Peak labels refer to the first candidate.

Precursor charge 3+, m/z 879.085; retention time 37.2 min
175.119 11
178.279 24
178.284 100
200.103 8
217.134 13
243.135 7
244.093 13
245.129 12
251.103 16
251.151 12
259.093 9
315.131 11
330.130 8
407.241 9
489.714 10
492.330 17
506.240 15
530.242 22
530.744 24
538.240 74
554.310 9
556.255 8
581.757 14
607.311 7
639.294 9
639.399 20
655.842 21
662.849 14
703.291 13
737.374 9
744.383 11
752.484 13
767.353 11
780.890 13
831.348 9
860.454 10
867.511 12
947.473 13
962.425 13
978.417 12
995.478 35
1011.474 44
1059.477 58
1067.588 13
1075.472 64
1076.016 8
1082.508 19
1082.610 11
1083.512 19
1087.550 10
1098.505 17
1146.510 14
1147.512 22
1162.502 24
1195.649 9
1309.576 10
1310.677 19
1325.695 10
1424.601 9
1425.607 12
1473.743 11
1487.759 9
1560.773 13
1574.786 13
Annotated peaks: {"175.119": "y_1 +R", "556.255": "y_4 +AYM(ox)", "703.291": "y_5 +M(ox)", "831.348": "y_6 +Q", "978.417": "y_7 +F", "489.714": "y_7(2+)", "1075.472": "y_8 +P", "538.240": "y_8(2+)", "1162.502": "y_9 +S", "581.757": "y_9(2+)", "492.330": "b_4", "639.399": "b_5 +F", "752.484": "b_6 +I", "867.511": "b_7 +D", "1067.588": "b_9 +EA", "1195.649": "b_10 +Q", "1310.677": "b_11 +D", "655.842": "b_11(2+)", "1473.743": "b_12 +Y", "737.374": "b_12(2+)", "1560.773": "b_13 +S", "780.890": "b_13(2+)", "1076.016": "b_18(2+)", "639.294": "y_5-CH4SO", "767.353": "y_6-CH4SO", "1011.474": "y_8-CH4SO", "506.240": "y_8-CH4SO(2+)", "1098.505": "y_9-CH4SO", "315.131": "int AQD"}
Possible peptides:
- IKHLFIDEAQDYSPFQM(ox)AYM(ox)R (firm, 99%)
Molecular formula: C119H175N29O35S2
Calculated mass: 2634.2247 Da
Intensity explained: 46%
Cleavages seen: 15 of 20
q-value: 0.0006
Observed mass: 2634.233 Da

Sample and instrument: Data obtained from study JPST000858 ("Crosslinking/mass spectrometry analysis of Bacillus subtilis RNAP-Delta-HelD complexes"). Sample conditions: organism: Bacillus subtilis; material: purified RNA polymerase complex; genotype: RNAP from helD and rpoE (delta) deletion strain; treatment: delta and HelD added; extract: SEC-enriched crosslinked peptides; fraction: SEC fraction 6. Proteins were proteolysed with trypsin. Note that the instrument was Orbitrap Fusion Lumos.